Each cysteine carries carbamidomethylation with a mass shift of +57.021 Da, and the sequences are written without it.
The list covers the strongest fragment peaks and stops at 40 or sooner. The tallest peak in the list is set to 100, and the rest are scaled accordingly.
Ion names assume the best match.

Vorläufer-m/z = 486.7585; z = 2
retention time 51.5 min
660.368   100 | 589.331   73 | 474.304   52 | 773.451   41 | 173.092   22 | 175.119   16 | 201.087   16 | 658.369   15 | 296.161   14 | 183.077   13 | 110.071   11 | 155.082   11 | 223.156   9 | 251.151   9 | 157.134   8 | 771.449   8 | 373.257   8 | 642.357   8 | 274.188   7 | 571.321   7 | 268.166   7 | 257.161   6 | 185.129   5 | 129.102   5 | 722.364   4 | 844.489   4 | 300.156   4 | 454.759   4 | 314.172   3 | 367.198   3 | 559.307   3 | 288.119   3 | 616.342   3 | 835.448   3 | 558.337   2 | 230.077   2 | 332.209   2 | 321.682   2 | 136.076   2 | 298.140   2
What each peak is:
175.119 → y_1+
658.369 → y_6-CH4SO+
110.071 → imm. H
223.156 → a_2+
251.151 → b_2+
771.449 → y_7-CH4SO+
722.364 → y_6+
454.759 → precursor-CH4SO++
835.448 → y_7+
332.209 → b_3-H2O+
Likeliest peptide: HLVM(ox)FGPR (fairly high)
Modified residues: oxidation on M4
Matched intensity: 16%
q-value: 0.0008
Source protein: Probable ribonucleotide transport ATP-binding protein mkl (mkl, P9WQL5)
Residues: 241-248
Organism: Mycobacterium tuberculosis
Probably mixed in: EALADTVVR (2+), giving b_2+ 201.087, y_2+ 274.188, b_3+ 314.172, y_3+ 373.257, y_4+ 474.304, y_5+ 589.331, y_6+ 660.368, y_7+ 773.451, y_8+ 844.489

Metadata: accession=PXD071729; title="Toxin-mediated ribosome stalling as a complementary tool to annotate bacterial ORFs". The sample is from Mycobacterium tuberculosis H37Rv. Digestion of the proteins employed trypsin. Run on Orbitrap Eclipse.